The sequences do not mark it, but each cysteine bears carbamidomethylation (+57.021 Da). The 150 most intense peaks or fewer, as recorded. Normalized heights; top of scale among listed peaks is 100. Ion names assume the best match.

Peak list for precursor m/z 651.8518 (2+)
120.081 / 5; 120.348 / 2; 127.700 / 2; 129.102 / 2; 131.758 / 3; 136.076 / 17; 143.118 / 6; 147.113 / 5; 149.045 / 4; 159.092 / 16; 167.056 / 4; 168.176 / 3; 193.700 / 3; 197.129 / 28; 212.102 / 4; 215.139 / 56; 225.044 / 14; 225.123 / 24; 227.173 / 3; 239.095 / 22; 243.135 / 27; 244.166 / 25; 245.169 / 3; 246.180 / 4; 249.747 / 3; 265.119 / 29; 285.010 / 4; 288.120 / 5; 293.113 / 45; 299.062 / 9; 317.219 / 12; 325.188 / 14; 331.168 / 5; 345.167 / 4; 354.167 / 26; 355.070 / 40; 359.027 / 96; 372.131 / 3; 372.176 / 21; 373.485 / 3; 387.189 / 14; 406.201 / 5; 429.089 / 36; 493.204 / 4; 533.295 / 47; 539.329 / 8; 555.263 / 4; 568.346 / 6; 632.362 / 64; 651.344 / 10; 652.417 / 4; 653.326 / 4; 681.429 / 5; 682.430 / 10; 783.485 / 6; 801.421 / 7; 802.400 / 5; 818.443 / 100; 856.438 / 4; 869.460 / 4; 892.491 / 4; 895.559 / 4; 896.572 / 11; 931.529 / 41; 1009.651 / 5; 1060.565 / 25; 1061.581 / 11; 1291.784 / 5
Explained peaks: y7 = 818.443, y6 = 632.362, a2 = 215.139, y5 = 533.295, y8 = 931.529, b2 = 243.135, b3-H2O = 354.167, y9 = 1060.565, b2-H2O = 225.123, b3 = 372.176, immonium W = 159.092, VSEA internal = 387.189, y3 = 317.219, y7-NH3 = 801.421, y1 = 147.113, SEA internal = 288.120, y2 = 246.180, y1-H2O = 129.102
Best hit: ELELWVSEAVK [99%]
Modifications: none
Elemental formula: C60H95N13O19
Precursor mass error: +1.8 ppm
Measured neutral mass: 1301.689 Da

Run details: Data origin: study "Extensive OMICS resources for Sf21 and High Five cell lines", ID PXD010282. Species in the dataset: Spodoptera frugiperda and Trichoplusia ni. Conditions of this sample: strain: High Five; material: cells; extract: tryptic peptides, high pH reversed-phase prefractionated; method: MaxQuant Andromeda peak list, HCD FTMS. Digested with trypsin. Where isotope peaks gave a fragment's charge, it was converted to its singly charged m/z.